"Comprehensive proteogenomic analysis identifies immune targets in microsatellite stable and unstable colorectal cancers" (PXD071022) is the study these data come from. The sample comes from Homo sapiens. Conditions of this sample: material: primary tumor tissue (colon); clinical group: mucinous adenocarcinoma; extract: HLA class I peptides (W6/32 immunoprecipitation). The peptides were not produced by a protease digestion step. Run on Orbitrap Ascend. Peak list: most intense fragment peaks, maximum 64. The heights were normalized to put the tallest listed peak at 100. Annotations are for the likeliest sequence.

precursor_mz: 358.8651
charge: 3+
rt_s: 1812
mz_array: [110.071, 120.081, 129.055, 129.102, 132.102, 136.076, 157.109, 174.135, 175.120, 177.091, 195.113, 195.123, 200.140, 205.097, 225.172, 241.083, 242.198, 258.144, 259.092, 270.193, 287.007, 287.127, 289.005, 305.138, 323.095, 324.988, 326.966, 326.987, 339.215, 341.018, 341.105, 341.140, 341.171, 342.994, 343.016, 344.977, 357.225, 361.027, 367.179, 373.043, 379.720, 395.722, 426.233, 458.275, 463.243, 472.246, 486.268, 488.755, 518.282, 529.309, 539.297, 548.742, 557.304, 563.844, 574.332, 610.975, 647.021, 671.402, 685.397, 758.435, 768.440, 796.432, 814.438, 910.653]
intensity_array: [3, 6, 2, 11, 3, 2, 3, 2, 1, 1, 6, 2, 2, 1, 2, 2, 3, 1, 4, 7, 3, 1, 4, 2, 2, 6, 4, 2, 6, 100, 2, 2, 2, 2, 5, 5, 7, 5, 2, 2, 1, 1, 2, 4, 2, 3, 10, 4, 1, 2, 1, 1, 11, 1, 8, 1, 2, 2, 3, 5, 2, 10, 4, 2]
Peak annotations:
- y1, 132.10
- a2, 242.20
- b2, 270.19
- b3-18, 339.22
- b3, 357.23
- a4, 458.28
- b8-18^2+, 463.24
- b8^2+, 472.25
- b4, 486.27
- y4, 518.28
- a5, 529.31
- b5-18, 539.30
- b5, 557.30
- b6, 685.40
- b7-18, 796.43
- b7, 814.44
Likeliest peptide: RISEAKEEL
ID confidence: secure
Modifications: none
Chemical formula: C45H79N13O17
Theoretical neutral mass: 1073.5717 Da
Precursor mass error: +1.7 ppm
Explained intensity: 25%
Protein match: M-phase phosphoprotein 8 (MPHOSPH8, Q99549)
Residues: 202-210
Order taken from the database: R1-I2